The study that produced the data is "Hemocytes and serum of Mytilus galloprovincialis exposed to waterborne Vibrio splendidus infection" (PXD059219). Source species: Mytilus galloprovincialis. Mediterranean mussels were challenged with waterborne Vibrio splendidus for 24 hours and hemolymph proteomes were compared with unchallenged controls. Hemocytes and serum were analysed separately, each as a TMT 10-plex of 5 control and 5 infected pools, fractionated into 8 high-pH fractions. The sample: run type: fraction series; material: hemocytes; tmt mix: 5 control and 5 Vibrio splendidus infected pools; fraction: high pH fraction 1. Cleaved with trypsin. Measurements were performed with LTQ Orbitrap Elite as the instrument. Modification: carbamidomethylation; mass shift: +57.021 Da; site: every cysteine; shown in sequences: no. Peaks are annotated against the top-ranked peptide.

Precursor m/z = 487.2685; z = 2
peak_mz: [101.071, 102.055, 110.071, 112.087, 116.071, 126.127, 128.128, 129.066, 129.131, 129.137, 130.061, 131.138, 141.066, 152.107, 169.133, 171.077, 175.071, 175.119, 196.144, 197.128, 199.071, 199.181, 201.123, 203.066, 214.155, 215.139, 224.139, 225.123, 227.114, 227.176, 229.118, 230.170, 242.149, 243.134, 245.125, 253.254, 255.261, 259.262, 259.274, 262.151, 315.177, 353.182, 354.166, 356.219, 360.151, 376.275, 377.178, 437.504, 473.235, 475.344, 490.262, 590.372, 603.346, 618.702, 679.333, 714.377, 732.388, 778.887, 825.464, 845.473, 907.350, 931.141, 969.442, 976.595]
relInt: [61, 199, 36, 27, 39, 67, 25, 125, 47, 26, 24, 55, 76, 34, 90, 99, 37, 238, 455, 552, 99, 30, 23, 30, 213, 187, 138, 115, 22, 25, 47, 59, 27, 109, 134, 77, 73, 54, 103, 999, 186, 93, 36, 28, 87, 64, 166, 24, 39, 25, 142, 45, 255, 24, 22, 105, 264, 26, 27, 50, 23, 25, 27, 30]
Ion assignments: 262.151 (y2); 732.388 (y6); 603.346 (y5); 175.119 (y1); 214.155 (a2); 102.055 (Imm-E); 215.139 (internal LE-CO); 377.178 (y3); 490.262 (y4); 224.139 (b2-H2O); 245.125 (y2-NH3); 225.123 (b2-NH3); 243.134 (internal LE); 714.377 (y6-H2O); 353.182 (b3-H2O); 360.151 (y3-NH3); 101.071 (a1); 845.473 (y7); 229.118 (internal LD); 473.235 (y4-NH3); 175.071 (internal DS-CO); 354.166 (b3-NH3); 199.181 (internal LL-CO); 203.066 (internal DS); 356.219 (internal LEL); 242.149 (b2); 112.087 (Imm-R-NH3); 227.176 (internal LL); 201.123 (internal LD-CO)
Possible peptides: {"QLELLDSR": 0.99}
Modifications: none
Chemical formula: C41H72N12O15
Mass error: -1.6 ppm
Matched intensity: 58%
Bond coverage: 7 of 7
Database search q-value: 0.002
Organism: Mytilus galloprovincialis
Measured neutral mass: 972.522 Da
Order not shown by the fragments: none